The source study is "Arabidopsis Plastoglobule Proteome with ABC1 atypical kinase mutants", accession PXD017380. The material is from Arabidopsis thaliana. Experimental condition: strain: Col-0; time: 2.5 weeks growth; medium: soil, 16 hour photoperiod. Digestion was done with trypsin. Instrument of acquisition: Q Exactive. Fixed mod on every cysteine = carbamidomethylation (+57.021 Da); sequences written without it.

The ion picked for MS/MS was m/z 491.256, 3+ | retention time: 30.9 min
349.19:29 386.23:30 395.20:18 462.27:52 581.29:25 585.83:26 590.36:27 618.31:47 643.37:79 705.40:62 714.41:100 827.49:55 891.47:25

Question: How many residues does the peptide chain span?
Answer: 12 residues long.

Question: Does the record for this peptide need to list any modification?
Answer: Nope.

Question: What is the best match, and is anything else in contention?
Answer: {"HVSAWWDKISSR": 0.99}

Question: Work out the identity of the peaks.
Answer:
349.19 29 none
386.23 30 none
395.20 18 b4
462.27 52 y4
581.29 25 b5
585.83 26 none
590.36 27 y5
618.31 47 y10++
643.37 79 none
705.40 62 y6
714.41 100 none
827.49 55 none
891.47 25 y7

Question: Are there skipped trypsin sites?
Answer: missed=1; after K8.

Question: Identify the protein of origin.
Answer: Glutathione S-transferase F10 (GSTF10, P42761), residues 190 to 201; number of other genes with the same peptide: 1.

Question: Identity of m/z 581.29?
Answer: The peak at m/z 581.29 belongs to b5, i.e. the first 5 residues (HVSAW), charge 1+.

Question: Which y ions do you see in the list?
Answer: y4, y5, y6, y7 and y10.